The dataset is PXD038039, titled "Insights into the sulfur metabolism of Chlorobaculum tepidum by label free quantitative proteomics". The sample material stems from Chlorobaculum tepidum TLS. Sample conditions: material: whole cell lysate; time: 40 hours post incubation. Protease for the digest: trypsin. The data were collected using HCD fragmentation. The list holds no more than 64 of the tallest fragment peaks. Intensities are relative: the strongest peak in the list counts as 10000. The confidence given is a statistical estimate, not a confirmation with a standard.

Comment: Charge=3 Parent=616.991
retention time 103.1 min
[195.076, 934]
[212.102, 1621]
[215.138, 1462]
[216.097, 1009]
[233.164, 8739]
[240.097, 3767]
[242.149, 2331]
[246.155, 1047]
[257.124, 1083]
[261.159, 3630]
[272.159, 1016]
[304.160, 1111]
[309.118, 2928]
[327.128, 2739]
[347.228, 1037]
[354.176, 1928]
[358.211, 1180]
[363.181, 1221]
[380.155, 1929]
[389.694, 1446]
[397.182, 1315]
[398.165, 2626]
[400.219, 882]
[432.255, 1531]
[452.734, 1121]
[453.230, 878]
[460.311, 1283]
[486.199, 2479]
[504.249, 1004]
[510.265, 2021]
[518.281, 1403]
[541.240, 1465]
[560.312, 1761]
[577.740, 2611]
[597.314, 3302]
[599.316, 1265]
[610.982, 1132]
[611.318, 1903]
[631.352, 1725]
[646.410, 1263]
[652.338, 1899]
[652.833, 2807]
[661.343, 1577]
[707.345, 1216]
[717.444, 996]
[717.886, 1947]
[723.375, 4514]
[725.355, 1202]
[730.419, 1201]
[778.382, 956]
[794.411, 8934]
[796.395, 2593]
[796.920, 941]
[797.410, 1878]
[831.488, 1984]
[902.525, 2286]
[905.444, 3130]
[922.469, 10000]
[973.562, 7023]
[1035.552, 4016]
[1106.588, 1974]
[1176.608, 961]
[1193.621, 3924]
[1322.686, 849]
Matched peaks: [(304.160, "y(2)"), (432.255, "y(3)"), (560.312, "y(4)"), (723.375, "y(5)"), (794.411, "y(6)"), (922.469, "y(7)"), (1035.552, "y(8)"), (518.281, "y(8)++"), (1106.588, "y(9)"), (1193.621, "y(10)"), (597.314, "y(10)++"), (661.343, "y(11)++"), (717.886, "y(12)++"), (796.920, "y(14)++"), (257.124, "b(2)"), (905.444, "y(7)-NH3"), (452.734, "y(7)-H2O++"), (652.338, "y(11)-H2O++"), (652.833, "y(11)-NH3++"), (240.097, "b(2)-NH3"), (327.128, "b(3)-NH3"), (397.182, "b(4)-H2O"), (398.165, "b(4)-NH3"), (510.265, "b(5)-H2O"), (725.355, "b(7)-H2O"), (796.395, "b(8)-H2O"), (610.982, "prec-H2O+++"), (611.318, "prec-NH3+++"), (216.097, "QS internal"), (242.149, "LQ internal"), (272.159, "SAL internal"), (400.219, "QSAL internal")]
Rank 1: QQSALQSAIQAYQKER
Probability correct: 99%
Modifications: none | Formula: C78H129N25O27 | Explained intensity: 57% | Cleavages seen: 12 of 15 | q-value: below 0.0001 | Taxon: Chlorobaculum tepidum | Order taken from the database: S3-A4, E15-R16